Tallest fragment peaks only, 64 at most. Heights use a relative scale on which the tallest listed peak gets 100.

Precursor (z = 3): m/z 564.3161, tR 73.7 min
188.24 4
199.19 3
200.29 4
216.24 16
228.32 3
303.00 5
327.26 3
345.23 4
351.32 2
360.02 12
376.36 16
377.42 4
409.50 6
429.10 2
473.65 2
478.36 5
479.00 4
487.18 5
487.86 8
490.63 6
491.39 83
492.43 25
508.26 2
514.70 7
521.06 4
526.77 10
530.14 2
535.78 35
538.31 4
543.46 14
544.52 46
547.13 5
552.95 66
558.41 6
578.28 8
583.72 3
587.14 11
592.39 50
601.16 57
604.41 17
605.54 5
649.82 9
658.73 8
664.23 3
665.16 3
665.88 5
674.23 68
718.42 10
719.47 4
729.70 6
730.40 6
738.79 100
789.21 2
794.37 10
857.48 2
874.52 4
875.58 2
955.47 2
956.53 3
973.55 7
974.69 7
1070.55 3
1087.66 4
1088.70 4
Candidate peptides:
  NTEYRPIVNIDK(tmt) (very strong)
Modifications: a TMT 6/10/11-plex tag on K12; Chemical formula: C72[13C]4H124N19[15N]O23; Calculated mass: 1689.9253 Da; Precursor error: +0.7 ppm; Order taken from the database: R5-I7
Ions assigned: y1+ +K(tmt) (376.36), y2+ +D (491.39), y3+ +I (604.41), y4+ +N (718.42), y4++ (360.02), y8++ (592.39), y9++ +Y (674.23), y10++ +E (738.79), y11+++ +T (526.77), b2+ +NT (216.24), b3+ +E (345.23), b4+ +Y (508.26), b7+ +RPI (874.52), b8+ +V (973.55), b9+ +N (1087.66), b9++ (544.52), b10++ +I (601.16), b11++ +D (658.73), b2-NH3+ (199.19), b3-H2O+ (327.26), b7-NH3+ (857.48), b8-NH3+ (956.53), b9-NH3+ (1070.55), a2+ (188.24), b11-H2O++ or b11-NH3++ (649.82), y1+ 13C (377.42), y2+ 13C (492.43), y3+ 13C (605.54), y4+ 13C (719.47), b7+ 13C (875.58)

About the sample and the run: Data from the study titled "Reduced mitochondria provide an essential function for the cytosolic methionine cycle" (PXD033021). Source species: Paratrimastix pyriformis. Proteolytic enzyme: trypsin. Fragmentation by CID; spectra measured on Orbitrap Fusion. Fragment m/z values are accurate only to about 0.5.